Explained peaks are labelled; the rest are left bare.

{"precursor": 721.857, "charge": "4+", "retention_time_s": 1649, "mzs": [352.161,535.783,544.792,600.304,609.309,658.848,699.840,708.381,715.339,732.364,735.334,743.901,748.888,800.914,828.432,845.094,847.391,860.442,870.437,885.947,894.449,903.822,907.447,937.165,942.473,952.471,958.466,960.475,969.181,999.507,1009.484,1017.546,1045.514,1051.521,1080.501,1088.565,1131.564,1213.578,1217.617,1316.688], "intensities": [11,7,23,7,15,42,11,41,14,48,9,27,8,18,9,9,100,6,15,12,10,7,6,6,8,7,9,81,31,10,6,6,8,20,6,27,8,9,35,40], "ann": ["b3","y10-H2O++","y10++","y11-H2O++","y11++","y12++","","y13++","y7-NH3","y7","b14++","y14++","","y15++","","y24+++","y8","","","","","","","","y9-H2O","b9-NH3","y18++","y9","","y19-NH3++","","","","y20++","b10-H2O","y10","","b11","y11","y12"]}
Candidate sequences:
* FGFATMKSVEDANAVVEKLN[Deamidated]GNTVEGR: secure
Modifications: deamidation on N20
Theoretical neutral mass: 2883.4073 Da
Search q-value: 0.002
Neutral mass: 2883.399 Da
Stretches of unproven order: F1-F3, A4-K7, S8-V9, E10-D11, G21-R27

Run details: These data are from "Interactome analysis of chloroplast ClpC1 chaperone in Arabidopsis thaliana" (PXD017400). Organism: Arabidopsis thaliana. The sample: material: rosette leaf, StrepTactin affinity eluate. Protein digestion was performed with trypsin. Source instrument: Q Exactive.